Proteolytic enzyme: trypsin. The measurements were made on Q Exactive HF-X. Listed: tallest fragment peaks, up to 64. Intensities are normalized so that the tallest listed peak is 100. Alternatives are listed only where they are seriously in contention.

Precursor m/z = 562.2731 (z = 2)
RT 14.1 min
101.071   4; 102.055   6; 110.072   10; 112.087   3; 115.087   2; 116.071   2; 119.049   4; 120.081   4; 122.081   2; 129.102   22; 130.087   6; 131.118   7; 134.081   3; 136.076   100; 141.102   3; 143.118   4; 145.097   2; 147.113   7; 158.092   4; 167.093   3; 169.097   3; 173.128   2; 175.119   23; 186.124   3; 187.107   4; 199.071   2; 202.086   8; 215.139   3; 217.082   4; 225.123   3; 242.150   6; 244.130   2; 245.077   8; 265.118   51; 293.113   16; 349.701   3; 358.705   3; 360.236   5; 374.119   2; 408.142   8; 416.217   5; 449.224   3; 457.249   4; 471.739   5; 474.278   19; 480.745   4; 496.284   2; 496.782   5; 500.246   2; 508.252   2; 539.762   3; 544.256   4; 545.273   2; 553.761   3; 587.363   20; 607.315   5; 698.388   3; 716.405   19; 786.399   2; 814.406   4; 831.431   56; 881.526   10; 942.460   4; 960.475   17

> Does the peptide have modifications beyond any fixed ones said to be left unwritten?
Yes, the peptide has carbamidomethylation on K7.

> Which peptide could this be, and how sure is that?
#1 YEDEINK[+57.0215]R - 90%

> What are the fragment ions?
102.055 [imm. E], 112.087 [imm. R-NH3], 136.076 [imm. Y], 158.092 [y1-NH3], 175.119 [y1], 217.082 [internal-ED-CO], 245.077 [internal-ED], 265.118 [a2], 293.113 [b2], 349.701 [y5-H2O++], 358.705 [y5++], 360.236 [y2], 374.119 [internal-EDE], 408.142 [b3], 416.217 [y6++], 457.249 [y3-NH3], 471.739 [y7-H2O++], 474.278 [y3], 480.745 [y7++], 553.761 [precursor-NH3++], 587.363 [y4], 698.388 [y5-H2O], 716.405 [y5], 814.406 [y6-NH3], 831.431 [y6], 942.460 [y7-H2O], 960.475 [y7]

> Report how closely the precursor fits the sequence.
The calculated m/z equals 562.2726; accordingly, the error equals +1.0 ppm.